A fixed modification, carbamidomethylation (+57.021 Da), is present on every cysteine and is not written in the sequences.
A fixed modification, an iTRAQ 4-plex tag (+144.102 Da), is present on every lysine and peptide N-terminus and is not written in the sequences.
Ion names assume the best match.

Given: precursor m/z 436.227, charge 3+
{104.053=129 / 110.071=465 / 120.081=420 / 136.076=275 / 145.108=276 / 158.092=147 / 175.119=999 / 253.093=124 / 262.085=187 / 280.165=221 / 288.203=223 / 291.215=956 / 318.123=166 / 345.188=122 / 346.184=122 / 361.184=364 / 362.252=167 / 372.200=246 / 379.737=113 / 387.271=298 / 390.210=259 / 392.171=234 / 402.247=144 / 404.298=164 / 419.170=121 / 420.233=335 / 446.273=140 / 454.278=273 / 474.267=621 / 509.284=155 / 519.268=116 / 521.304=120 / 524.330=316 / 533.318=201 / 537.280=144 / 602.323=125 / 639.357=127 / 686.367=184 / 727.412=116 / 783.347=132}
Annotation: {"175.119": "y1", "288.203": "y2", "387.271": "y3", "524.330": "y4", "639.357": "y5", "390.210": "b3", "537.280": "b4", "783.347": "b6", "158.092": "y1-NH3", "372.200": "b3-H2O", "519.268": "b4-H2O", "509.284": "a4", "253.093": "DH internal", "104.053": "Imm-M", "110.071": "Imm-H", "120.081": "Imm-F", "145.108": "cleaved tag"}
Likeliest peptide: GSTFMDHVLR, probability 99%
Formula: C54[13C]3H91N16[15N]O16S; Theoretical neutral mass: 1305.6621 Da; Cleavages seen: 7 of 9; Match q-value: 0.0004; Protein's organism: Mus musculus; Neutral mass: 1305.659 Da; Peptide ends: one end was not made by the enzyme

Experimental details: Taxon: Mus musculus. Recorded for this sample: material: sperm; itraq mix: Cmtm4 knockout and wild type. The enzyme used for digestion was trypsin. Data were collected on Q Exactive.